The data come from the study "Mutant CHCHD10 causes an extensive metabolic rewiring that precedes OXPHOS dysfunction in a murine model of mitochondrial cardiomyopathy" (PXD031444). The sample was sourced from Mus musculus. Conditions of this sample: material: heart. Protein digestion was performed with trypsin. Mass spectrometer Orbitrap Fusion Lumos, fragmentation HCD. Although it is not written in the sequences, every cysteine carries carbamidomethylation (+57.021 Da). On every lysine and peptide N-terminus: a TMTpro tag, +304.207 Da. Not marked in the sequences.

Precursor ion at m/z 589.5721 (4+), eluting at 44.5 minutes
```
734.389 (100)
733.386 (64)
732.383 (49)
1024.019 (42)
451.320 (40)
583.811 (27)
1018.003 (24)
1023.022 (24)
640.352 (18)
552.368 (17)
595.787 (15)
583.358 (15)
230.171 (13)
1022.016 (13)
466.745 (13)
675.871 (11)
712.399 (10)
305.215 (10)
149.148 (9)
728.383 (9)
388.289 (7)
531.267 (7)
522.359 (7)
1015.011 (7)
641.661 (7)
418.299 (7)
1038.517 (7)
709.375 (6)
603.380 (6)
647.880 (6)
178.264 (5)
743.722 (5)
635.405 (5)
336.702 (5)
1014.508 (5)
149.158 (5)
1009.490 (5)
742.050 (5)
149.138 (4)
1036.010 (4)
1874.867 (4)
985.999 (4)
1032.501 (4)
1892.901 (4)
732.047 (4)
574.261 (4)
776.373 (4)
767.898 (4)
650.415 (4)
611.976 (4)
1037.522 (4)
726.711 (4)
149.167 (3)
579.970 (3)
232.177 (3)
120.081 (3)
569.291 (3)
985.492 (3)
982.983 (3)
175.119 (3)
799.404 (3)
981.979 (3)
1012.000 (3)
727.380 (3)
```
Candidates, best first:
1) LAEKDEEMEQAK plus a sodium ion in place of a proton (+21.982 Da), site not determined: strong, 90%
Observed mass: 2354.259 Da
Peak assignments: intact tag = 305.215; b(1)+ = 418.299; y(1)+ = 451.320; y(5)++ = 466.745; y(2)+ = 522.359; y(6)++ = 531.267; y(9)+++ = 579.970; b(5)++ = 583.358; y(7)++ = 595.787; b(6)++ = 647.880; y(3)+ = 650.415; b(7)++ = 712.399